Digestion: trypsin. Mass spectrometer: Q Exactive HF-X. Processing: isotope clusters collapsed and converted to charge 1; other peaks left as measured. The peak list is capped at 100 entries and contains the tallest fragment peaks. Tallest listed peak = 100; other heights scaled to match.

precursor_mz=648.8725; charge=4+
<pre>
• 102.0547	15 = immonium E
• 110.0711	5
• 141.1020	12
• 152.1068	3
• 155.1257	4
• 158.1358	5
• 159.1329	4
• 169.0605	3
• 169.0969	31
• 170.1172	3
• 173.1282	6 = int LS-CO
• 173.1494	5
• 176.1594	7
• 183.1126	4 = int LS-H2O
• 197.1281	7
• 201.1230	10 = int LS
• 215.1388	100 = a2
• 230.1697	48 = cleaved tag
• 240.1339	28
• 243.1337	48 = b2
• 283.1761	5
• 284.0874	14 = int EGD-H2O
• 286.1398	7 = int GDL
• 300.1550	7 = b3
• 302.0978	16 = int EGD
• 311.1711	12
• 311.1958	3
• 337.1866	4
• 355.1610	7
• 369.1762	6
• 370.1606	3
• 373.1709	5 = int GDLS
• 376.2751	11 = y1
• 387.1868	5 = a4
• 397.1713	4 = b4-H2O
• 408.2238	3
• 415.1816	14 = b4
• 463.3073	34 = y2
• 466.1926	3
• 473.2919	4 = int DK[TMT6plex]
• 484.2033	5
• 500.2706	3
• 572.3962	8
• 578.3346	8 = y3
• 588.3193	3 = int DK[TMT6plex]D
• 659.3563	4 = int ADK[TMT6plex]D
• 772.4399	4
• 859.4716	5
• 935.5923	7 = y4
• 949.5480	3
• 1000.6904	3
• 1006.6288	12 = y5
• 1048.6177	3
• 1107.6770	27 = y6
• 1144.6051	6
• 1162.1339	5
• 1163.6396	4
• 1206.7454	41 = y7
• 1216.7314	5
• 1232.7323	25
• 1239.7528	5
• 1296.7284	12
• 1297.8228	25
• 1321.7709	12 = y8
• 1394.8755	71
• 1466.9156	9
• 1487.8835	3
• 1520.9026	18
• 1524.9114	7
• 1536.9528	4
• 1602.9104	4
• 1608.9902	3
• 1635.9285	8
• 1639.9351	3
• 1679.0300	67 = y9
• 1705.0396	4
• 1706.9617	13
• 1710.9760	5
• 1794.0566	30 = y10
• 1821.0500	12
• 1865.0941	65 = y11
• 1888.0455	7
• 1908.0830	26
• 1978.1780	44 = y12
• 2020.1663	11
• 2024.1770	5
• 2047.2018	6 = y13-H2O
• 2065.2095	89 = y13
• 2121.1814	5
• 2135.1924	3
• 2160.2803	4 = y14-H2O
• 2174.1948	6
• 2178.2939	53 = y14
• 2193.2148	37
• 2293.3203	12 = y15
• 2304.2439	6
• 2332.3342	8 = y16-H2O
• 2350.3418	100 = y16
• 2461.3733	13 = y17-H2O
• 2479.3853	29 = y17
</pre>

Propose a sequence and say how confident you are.
1. LEGDLSLADK[TMT6plex]DVTAK[TMT6plex]DSK[TMT6plex] (confidence 99%)

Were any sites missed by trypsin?
2 left uncut: after K10 and K15.

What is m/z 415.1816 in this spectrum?
The signal at m/z 415.1816 corresponds to b4, namely the first 4 residues (LEGD), charge 1+.

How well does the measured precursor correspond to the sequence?
A theoretical m/z of 648.8729 puts the error at -0.7 ppm.